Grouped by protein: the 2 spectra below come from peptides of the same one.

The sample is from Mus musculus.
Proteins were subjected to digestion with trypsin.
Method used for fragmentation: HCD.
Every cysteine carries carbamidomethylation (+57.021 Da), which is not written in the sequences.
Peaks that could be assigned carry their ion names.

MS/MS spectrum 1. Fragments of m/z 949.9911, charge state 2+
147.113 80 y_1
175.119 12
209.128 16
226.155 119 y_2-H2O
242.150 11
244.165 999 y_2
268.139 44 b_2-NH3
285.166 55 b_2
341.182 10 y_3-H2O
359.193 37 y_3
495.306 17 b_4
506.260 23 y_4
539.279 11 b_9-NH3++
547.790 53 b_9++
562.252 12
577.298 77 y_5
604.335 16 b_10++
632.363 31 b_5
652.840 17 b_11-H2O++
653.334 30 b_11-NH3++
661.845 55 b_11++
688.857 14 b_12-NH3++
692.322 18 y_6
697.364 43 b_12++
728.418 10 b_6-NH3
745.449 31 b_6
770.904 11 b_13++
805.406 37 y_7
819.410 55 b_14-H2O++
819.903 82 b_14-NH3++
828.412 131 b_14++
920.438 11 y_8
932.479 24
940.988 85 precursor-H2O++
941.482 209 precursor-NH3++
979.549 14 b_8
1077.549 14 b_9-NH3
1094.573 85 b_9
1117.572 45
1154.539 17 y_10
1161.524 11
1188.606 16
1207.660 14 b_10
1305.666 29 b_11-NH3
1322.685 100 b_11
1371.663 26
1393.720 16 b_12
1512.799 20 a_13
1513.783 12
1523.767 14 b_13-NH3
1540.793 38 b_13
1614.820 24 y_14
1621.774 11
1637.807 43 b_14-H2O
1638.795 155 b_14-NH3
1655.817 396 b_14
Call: QRPIHLSFDIDAFDPK, confident

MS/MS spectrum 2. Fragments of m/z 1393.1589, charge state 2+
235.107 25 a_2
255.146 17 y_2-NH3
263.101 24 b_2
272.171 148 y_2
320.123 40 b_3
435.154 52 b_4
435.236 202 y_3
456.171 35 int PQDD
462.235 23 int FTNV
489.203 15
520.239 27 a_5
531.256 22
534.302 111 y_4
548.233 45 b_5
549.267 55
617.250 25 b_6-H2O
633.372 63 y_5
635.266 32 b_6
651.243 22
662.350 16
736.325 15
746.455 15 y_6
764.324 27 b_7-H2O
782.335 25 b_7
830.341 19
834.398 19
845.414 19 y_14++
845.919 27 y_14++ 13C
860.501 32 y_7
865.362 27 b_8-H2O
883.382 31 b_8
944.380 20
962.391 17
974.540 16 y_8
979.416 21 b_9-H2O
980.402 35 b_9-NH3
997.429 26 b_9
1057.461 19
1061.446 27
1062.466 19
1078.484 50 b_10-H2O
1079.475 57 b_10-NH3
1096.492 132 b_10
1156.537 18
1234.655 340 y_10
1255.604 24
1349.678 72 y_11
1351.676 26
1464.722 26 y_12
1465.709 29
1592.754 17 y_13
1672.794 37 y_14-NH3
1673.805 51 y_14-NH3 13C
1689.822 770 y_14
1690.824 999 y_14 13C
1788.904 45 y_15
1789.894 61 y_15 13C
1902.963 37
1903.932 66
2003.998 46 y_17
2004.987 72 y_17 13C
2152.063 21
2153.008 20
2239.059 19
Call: DFGDLSFTNVPQDDPYNNLVVYPR, confident

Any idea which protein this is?
Arginase-2, mitochondrial (Arg2, O08691).

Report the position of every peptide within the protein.
DFGDLSFTNVPQDDPYNNLVVYPR (67-90), QRPIHLSFDIDAFDPK (243-258).

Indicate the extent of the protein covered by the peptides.
40 of 354 amino acid residues (11%).